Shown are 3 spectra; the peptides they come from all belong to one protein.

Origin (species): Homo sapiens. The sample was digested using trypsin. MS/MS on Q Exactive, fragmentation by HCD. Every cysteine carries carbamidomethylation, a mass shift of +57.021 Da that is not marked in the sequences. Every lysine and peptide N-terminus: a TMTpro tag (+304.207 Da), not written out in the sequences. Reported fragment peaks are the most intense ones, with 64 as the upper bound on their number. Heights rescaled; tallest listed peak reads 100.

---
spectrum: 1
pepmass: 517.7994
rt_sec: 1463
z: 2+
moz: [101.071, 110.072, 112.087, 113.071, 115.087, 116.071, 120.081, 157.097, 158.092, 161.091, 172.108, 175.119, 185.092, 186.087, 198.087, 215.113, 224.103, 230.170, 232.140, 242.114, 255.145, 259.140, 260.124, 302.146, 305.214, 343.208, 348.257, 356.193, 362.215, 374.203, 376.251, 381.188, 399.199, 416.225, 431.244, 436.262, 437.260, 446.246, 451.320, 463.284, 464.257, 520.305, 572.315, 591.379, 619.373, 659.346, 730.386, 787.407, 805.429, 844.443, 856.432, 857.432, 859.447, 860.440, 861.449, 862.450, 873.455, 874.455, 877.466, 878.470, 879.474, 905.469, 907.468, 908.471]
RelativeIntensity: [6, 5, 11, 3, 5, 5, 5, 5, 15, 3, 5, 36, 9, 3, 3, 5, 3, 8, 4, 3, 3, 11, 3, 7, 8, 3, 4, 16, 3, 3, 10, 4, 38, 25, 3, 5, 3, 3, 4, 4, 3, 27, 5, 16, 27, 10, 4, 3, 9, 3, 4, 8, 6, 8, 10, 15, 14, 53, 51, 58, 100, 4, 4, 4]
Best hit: ASGVPSGR
Estimated probability: 0.98
What each peak is: 112.087 is imm(R-NH3) | 158.092 is y1-NH3 | 175.119 is y1 | 215.113 is y2-NH3 | 224.103 is int. PSG-H2O | 232.140 is y2 | 242.114 is int. PSG | 302.146 is y3-NH3 | 305.214 is intact tag | 348.257 is a1 | 376.251 is b1 | 399.199 is y4-NH3 | 416.225 is y4 | 463.284 is b2 | 520.305 is b3 | 572.315 is y6 | 591.379 is a4 | 619.373 is b4 | 659.346 is y7

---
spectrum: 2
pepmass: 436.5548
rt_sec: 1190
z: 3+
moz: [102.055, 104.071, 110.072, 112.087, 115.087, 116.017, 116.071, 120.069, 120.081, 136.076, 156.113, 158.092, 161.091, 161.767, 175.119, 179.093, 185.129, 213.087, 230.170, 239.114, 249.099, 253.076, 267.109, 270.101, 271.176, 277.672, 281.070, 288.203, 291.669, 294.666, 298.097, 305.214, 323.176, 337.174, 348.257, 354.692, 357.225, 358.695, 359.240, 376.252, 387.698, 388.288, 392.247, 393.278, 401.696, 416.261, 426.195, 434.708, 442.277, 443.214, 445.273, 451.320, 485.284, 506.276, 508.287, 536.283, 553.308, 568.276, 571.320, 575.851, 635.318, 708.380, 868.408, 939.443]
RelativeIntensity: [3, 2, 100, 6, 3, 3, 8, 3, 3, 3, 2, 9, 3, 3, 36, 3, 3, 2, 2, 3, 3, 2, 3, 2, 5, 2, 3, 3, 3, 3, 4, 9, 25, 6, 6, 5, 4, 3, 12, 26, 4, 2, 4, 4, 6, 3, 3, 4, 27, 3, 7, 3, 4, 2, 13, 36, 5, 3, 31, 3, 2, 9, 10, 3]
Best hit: ACHEM[Oxidation]ALR
Estimated probability: 0.99
What each peak is: 102.055 is imm(E) | 110.072 is imm(H) | 112.087 is imm(R-NH3) | 158.092 is y1-NH3 | 175.119 is y1 | 185.129 is int. AL | 239.114 is int. HE-CO | 249.099 is int. HE-H2O | 267.109 is int. HE | 270.101 is int. CH-CO | 271.176 is y2-NH3 | 288.203 is y2 | 298.097 is int. CH | 305.214 is intact tag | 337.174 is b3++ | 348.257 is a1 | 359.240 is y3 | 376.252 is b1 | 401.696 is b4++ | 442.277 is y4-CH4SO | 506.276 is y4 | 508.287 is a2 | 536.283 is b2 | 571.320 is y5-CH4SO | 635.318 is y5 | 708.380 is y6-CH4SO | 868.408 is y7-CH4SO

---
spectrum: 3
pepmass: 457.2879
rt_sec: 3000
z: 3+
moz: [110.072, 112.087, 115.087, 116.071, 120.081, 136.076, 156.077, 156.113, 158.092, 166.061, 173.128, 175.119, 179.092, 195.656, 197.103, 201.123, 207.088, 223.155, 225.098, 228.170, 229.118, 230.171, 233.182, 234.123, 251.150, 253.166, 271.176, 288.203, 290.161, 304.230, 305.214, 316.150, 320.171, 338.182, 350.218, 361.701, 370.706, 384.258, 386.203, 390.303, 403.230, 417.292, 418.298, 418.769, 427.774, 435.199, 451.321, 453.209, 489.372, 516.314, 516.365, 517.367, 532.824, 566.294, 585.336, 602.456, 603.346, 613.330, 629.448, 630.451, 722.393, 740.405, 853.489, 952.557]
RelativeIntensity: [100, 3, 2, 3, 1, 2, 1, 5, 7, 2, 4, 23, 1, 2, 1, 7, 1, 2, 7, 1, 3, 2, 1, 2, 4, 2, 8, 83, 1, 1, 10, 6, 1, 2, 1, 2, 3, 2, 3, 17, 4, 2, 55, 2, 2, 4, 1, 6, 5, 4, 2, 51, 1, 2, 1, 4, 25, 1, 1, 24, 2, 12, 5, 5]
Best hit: IVLHSLDLR
Estimated probability: 0.99
What each peak is: 110.072 is imm(H) | 112.087 is imm(R-NH3) | 158.092 is y1-NH3 | 173.128 is int. SL-CO | 175.119 is y1 | 197.103 is int. HS-CO | 201.123 is int. SL | 207.088 is int. HS-H2O | 223.155 is int. LH-CO | 225.098 is int. HS | 229.118 is int. LD | 251.150 is int. LH | 271.176 is y2-NH3 | 288.203 is y2 | 305.214 is intact tag | 316.150 is int. SLD | 320.171 is int. LHS-H2O | 338.182 is int. LHS | 350.218 is int. VLH | 361.701 is y6-H2O++ | 370.706 is y6++ | 384.258 is b4++ | 386.203 is y3-NH3 | 390.303 is a1 | 403.230 is y3 | 418.298 is b1 | 418.769 is b5-H2O++ | 427.774 is b5++ | 453.209 is int. HSLD | 489.372 is a2 | 516.314 is y4 | 517.367 is b2 | 532.824 is b7-H2O++ | 585.336 is y5-H2O | 602.456 is a3 | 603.346 is y5 | 630.451 is b3 | 722.393 is y6-H2O | 740.405 is y6 | 853.489 is y7 | 952.557 is y8

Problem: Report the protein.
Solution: tRNA (guanine(26)-N(2))-dimethyltransferase (TRMT1, Q9NXH9).

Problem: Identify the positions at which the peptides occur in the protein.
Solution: ACHEMALR (286-293), IVLHSLDLR (294-302), ASGVPSGR (362-369).

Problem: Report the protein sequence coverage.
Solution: The sequence coverage is 25 of 659 residues, equal to 4%.